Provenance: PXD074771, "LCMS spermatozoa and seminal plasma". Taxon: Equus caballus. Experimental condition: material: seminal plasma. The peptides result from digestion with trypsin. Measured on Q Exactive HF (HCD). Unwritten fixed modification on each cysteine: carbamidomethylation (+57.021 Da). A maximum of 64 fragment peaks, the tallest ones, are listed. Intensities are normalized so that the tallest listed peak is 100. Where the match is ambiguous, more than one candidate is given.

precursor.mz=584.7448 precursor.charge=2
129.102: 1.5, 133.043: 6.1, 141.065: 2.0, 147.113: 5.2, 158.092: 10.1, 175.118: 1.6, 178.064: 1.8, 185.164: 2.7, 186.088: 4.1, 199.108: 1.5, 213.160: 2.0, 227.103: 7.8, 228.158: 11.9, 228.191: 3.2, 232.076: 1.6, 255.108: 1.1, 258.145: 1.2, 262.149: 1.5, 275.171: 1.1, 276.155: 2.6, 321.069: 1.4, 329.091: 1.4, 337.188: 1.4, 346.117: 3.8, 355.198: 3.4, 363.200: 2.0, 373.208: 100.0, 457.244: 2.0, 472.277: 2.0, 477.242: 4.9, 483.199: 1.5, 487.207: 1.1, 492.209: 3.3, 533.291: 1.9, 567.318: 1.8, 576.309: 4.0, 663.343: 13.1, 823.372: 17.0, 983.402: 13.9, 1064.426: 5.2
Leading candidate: NACCSVNTSR, probability 99%
PTMs: only the fixed ones
Molecular formula: C42H73N17O18S2
Precursor mass error: -0.9 ppm
Matched intensity: 34%
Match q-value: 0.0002
Peak annotations:
mz,ion
133.043,Imm-C(cam)
158.092,a2
175.118,y1
186.088,b2
262.149,y2
329.091,b3-NH3
346.117,b3
363.200,y3
477.242,y4
483.199,y8-H2O++
492.209,y8++
576.309,y5
663.343,y6
823.372,y7
983.402,y8